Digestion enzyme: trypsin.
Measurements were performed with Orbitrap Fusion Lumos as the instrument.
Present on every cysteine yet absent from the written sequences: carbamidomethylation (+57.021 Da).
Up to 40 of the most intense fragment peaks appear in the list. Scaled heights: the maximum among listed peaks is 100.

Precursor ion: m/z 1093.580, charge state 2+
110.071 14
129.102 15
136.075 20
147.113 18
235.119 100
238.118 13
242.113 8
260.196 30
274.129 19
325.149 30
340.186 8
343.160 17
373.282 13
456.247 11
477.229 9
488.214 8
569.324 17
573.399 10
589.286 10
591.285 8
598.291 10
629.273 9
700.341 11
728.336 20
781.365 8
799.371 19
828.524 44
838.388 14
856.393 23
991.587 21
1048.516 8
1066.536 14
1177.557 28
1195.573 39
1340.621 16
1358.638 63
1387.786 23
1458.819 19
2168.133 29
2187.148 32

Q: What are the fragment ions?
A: immonium H at 110.071; y_1-H2O at 129.102; immonium Y at 136.075; y_1 at 147.113; b_2 at 235.119; int. PGS at 242.113; y_2 at 260.196; b_3-H2O at 274.129; int. PLE at 340.186; int. PSAS at 343.160; y_3 at 373.282; int. PSASL at 456.247; b_10++ at 477.229; y_5 at 573.399; b_12-H2O++ at 589.286; b_12++ at 598.291; b_6 at 629.273; a_7 at 700.341; b_7 at 728.336; b_8-H2O at 781.365; b_8 at 799.371; y_8 at 828.524; b_9-H2O at 838.388; b_9 at 856.393; y_9 at 991.587; b_11-H2O at 1048.516; b_11 at 1066.536; b_12-H2O at 1177.557; b_12 at 1195.573; b_13-H2O at 1340.621; b_13 at 1358.638; y_13 at 1387.786; y_14 at 1458.819

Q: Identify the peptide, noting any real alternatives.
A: HPGSSYVAGPLEYPSASLILK, 0.99